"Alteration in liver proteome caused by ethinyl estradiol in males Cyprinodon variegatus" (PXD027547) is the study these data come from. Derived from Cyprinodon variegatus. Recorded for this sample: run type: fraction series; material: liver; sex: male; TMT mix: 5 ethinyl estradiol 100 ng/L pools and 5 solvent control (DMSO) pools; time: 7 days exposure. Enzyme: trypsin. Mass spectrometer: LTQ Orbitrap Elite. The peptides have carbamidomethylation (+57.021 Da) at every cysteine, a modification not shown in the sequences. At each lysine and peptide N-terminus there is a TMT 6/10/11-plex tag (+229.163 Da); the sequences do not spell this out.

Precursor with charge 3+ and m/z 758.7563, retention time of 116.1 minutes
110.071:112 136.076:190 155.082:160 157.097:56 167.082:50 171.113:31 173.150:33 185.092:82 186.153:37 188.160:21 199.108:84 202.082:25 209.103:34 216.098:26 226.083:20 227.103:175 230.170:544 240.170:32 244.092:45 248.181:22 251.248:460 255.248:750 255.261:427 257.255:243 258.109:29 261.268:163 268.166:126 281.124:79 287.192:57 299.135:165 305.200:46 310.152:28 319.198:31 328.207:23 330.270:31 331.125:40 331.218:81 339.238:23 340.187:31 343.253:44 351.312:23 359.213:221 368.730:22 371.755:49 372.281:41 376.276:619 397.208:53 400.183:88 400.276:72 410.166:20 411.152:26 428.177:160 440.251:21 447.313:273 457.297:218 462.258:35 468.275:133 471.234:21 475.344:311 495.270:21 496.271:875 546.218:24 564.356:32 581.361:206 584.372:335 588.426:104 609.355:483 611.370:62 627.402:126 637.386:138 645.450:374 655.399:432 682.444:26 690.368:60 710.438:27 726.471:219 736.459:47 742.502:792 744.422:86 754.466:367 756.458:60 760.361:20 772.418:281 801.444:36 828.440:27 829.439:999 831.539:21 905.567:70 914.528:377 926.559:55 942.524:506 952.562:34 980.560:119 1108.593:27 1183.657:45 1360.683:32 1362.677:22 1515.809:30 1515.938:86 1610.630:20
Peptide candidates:
1. EHIYGLPSNEYPGLVK	99%
PTMs: only the fixed ones; Molecular formula: C100[13C]8H166N22[15N]2O29; Calculated mass: 2273.2462 Da; Mass error: +0.4 ppm; Explained intensity: 58%; Protein's organism: Cyprinodon variegatus; Observed mass: 2273.247 Da; Residues whose order the peaks leave open: P7-E10
Assignments:
110.07 immonium H
136.08 immonium Y
155.08 internal PG
157.10 internal PS-CO
167.08 internal PS-H2O
171.11 internal GL
185.09 internal PS
202.08 internal SN
216.10 internal NE-CO
226.08 internal NE-H2O
230.17 intact tag
244.09 internal NE
268.17 internal GLP
281.12 internal PSN-H2O
299.14 internal PSN
331.13 internal SNE
331.22 a1
359.21 b1
371.76 y5++
376.28 y1
428.18 internal PSNE
468.28 a2
471.23 internal HIYG
475.34 y2
496.27 b2
581.36 a3
588.43 y3
609.36 b3
645.45 y4
742.50 y5
744.42 a4
772.42 b4
801.44 a5
829.44 b5
905.57 y6
914.53 a6
942.52 b6
1108.59 b8-H2O
Another precursor seems to contribute: GLGPTVPELGAEGLTAHAK/3 at m/z 759.44, with b2 400.28, y2 447.31, b3 457.30, y3 584.37, b5 655.40, b6 754.47, y5 756.46, y7 926.56, b8 980.56, y10 1183.66